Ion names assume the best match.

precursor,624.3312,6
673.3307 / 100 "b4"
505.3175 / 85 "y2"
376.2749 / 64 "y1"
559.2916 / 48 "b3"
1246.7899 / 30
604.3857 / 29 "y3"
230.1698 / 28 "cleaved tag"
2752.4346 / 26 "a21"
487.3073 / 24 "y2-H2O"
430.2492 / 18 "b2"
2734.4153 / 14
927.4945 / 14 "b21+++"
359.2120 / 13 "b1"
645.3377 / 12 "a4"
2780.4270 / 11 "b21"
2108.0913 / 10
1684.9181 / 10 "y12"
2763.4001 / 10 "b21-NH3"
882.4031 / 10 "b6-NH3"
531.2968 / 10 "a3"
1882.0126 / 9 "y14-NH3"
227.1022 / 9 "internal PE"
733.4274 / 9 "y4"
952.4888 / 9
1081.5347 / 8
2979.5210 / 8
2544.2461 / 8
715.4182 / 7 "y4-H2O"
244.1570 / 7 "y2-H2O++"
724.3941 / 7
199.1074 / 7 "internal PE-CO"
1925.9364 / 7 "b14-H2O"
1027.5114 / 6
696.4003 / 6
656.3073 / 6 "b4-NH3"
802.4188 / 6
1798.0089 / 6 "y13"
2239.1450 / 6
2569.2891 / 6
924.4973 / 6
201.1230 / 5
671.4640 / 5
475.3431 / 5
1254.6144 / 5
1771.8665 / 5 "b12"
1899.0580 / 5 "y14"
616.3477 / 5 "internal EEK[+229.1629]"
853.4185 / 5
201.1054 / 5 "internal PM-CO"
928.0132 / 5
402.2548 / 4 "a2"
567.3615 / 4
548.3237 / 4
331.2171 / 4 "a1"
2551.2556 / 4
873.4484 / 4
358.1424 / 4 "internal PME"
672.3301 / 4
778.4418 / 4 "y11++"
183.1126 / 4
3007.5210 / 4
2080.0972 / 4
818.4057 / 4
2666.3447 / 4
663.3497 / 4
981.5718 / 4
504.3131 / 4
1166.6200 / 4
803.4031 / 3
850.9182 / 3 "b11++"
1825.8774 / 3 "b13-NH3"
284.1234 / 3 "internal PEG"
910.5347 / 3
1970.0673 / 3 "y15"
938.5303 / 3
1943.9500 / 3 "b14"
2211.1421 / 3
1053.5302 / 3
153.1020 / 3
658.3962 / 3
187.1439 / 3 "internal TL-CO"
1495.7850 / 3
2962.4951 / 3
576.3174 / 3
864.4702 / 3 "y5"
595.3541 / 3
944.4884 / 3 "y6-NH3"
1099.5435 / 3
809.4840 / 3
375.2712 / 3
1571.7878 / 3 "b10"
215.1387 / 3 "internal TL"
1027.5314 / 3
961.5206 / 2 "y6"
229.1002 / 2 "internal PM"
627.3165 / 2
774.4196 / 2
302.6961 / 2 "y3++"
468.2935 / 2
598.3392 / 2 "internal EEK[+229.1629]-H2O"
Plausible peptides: {"[+229.1629]-EAENPEGEEK[+229.1629]EAATLEVERPLPMEVEK[+229.1629]": "99%"}
Molecular formula: C153[13C]12H269N36[15N]3O56S
Precursor mass error: +0.0 ppm
Intensity explained: 71%
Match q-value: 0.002
Protein: Hepatoma-derived growth factor (HDGF, P51858)
Position in protein: 171-197
Organism: Homo sapiens
Measured neutral mass: 3739.944 Da

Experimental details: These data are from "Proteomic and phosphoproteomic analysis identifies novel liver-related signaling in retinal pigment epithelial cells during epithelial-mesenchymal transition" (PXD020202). Species: Homo sapiens. Recorded for this sample: strain: hiPSC-derived retinal pigment epithelium (from IMR-90 fibroblast iPSCs); material: cells. Digestion enzyme: trypsin. Instrument: Q Exactive. Processing: isotope clusters collapsed and converted to charge 1; other peaks left as measured.